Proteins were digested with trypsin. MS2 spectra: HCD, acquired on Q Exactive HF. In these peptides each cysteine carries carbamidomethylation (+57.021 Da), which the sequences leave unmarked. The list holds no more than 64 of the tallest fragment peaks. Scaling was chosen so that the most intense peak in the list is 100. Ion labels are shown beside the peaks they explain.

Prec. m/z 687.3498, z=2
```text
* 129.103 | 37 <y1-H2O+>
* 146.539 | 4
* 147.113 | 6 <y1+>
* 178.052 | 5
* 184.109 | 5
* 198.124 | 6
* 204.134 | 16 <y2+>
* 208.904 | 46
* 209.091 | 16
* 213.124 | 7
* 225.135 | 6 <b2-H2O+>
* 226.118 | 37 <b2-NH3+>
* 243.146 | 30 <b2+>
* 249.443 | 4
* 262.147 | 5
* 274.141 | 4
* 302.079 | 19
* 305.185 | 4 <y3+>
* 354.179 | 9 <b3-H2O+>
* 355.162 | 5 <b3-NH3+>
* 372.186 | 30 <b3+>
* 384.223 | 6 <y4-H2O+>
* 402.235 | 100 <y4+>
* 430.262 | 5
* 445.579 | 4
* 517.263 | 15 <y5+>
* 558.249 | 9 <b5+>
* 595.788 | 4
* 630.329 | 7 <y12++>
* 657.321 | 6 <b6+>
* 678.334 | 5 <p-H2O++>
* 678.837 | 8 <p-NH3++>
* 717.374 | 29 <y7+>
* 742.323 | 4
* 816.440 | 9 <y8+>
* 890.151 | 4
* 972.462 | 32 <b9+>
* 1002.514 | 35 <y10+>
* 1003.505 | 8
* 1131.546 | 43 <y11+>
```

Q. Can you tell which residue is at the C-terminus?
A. That is lysine (K).

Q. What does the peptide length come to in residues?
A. Peptide length = 13 residues.

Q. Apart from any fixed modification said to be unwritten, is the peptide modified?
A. No modification to report.

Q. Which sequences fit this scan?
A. NKEGEVSIDPTGK - 99%

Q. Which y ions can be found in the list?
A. y1, y2, y3, y4, y5, y7, y8, y10, y11 and y12.

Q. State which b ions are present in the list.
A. b2, b3, b5, b6 and b9.